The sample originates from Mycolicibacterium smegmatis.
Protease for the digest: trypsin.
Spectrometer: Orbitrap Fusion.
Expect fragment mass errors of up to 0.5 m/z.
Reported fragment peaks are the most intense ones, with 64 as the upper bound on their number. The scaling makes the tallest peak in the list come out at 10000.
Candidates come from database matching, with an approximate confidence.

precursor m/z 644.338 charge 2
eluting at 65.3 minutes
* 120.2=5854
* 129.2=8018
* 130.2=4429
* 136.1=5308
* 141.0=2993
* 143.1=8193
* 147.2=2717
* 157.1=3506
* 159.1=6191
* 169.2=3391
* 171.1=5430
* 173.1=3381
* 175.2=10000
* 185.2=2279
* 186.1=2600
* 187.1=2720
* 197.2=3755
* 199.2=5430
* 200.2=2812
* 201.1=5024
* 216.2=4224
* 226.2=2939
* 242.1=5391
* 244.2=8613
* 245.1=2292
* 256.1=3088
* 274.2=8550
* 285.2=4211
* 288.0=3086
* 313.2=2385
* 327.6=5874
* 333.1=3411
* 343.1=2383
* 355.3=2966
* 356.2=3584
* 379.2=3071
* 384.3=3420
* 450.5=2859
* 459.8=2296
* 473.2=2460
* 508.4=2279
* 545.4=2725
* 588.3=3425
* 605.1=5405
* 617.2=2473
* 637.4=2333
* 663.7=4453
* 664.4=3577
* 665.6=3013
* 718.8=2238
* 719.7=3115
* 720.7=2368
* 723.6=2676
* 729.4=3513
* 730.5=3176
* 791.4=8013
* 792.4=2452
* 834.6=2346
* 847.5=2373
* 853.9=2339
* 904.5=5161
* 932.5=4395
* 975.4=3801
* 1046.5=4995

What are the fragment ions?
143.1 b2 | 157.1 y1-H2O | 159.1 Imm-W | 175.2 y1 | 242.1 b3 | 274.2 y2 | 285.2 a4 | 313.2 b4 | 384.3 b5 | 791.4 y6 | 792.4 y6 iso1 | 904.5 y7 | 975.4 y8 | 1046.5 y9

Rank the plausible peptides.
AAVAALWSEDVR - 0.99

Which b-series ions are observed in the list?
b2, b3, b4 and b5.

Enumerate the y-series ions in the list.
y1, y2, y6, y7, y8 and y9.

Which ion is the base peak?
The ion y1 accounts for m/z 175.2: the last residue (R), charge 1+.

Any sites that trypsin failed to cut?
No missed sites.